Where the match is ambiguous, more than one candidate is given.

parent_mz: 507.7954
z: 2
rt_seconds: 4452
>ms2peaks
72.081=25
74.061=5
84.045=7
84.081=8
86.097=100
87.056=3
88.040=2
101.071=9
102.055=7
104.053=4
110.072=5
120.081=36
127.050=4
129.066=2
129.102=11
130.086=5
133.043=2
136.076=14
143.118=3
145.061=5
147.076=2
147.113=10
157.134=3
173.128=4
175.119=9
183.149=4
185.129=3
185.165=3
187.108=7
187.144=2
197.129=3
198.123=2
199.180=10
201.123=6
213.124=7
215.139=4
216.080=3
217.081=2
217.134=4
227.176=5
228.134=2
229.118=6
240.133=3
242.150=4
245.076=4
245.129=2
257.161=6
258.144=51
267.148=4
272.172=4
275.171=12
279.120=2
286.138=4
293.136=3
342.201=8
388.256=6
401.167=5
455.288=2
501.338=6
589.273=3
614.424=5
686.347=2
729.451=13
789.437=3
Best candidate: [Carbamidomethyl]-DLDILIQK [0.55] or D[Carbamidomethyl]LDILIQK [0.15]
Too few site-determining ions to place the modification firmly.
Precursor neutral mass: 1013.576 Da
Marked peaks (top candidate): 147.113 -> y1 | 275.171 -> y2 | 388.256 -> y3 | 501.338 -> y4 | 614.424 -> y5 | 729.451 -> y6 | 286.138 -> b2 | 401.167 -> b3 | 129.102 -> y1-H2O | 130.086 -> y1-NH3 | 257.161 -> y2-H2O | 145.061 -> a1 | 258.144 -> a2 | 199.180 -> int(IL-CO) | 201.123 -> int(LD-CO) | 227.176 -> int(IL) | 229.118 -> int(LD) | 242.150 -> int(IQ) | 342.201 -> int(LDI) | 455.288 -> int(LDIL) | 84.045 -> Q-NH3 immonium | 84.081 -> K-NH3 immonium | 86.097 -> L/I immonium | 88.040 -> D immonium | 101.071 -> Q immonium

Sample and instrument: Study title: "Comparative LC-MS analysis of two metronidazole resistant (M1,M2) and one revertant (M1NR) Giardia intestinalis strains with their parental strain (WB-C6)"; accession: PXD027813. organism=Giardia lamblia ATCC 50803. Sample details: material: trophozoite cells; medium: TYI-S-33; strain: WB-C6; genotype: parental, metronidazole sensitive. The protease used was trypsin. The peptide ions were fragmented by HCD; the mass spectrometer was Q Exactive Plus.